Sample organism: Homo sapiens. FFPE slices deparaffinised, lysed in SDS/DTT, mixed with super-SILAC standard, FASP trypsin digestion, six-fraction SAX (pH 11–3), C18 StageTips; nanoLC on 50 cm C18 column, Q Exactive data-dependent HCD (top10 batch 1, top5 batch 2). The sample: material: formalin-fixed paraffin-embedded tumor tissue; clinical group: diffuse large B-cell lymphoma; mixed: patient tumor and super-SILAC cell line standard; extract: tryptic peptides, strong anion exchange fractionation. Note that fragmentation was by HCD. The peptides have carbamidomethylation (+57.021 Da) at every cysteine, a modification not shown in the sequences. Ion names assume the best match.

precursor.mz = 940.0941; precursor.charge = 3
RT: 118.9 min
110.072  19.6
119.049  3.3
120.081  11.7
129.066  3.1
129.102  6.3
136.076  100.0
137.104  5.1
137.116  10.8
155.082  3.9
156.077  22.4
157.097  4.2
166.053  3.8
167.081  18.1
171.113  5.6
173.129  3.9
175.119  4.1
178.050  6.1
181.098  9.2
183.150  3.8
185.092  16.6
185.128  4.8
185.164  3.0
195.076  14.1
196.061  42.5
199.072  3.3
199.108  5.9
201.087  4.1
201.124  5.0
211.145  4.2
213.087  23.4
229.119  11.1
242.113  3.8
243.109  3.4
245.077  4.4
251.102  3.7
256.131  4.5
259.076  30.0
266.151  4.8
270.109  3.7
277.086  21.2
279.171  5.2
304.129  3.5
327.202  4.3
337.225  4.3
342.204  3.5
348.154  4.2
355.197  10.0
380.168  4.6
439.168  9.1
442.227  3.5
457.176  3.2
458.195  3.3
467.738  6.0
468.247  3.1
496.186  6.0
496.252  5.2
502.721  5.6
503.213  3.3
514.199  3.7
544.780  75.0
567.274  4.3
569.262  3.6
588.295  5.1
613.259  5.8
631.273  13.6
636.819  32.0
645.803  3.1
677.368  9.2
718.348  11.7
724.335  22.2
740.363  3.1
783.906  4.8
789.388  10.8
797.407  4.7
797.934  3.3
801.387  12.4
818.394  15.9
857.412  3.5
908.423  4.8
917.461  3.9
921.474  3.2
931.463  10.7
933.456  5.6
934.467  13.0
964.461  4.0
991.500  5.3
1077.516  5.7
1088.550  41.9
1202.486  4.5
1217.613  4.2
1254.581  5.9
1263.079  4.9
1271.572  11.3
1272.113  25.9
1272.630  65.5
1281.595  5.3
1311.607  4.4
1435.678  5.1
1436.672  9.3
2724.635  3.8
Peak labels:
ion	m/z
imm(H)	110.072
internal GV-CO	129.102
imm(Y)	136.076
internal PG	155.082
y1	156.077
internal GV	157.097
internal PS-H2O	167.081
internal GL	171.113
internal IS-CO	173.129
internal PT-H2O	181.098
internal PI-CO	183.150
internal PS	185.092
internal PT	199.108
internal AE	201.087
internal IS	201.124
internal PI	211.145
b2-CH4SO	213.087
internal SPG	242.113
internal SY	251.102
internal PTG	256.131
b2-H2O	259.076
b2	277.086
internal YPS	348.154
internal PTGV	355.197
y3	380.168
internal PTGVS	442.227
b4-H2O	457.176
y9^2	467.738
y10^2	496.252
b5-H2O	514.199
y11^2	544.780
b6-CH4SO	567.274
y12^2	588.295
b6-H2O	613.259
b6	631.273
y13^2	636.819
y14^2	718.348
y7	724.335
y9	934.467
y10	991.500
y11	1088.550
b12-H2O	1202.486
y25-NH3^2	1263.079
y25^2	1271.572
y13	1272.630
y14	1435.678
Proposed peptides:
  EM(ox)PTGVSSQAESYYPSPGPISSGLSHH, probability 0.90
PTMs: oxidation on M2
Chemical formula: C121H180N32O44S
Monoisotopic mass: 2817.2552 Da
Organism: Homo sapiens
Observed mass: 2817.260 Da
Order not fixed by the main ion series: E1-M2, P3-V6, S7-Y13, P19-I20, S21-L24, S25-H26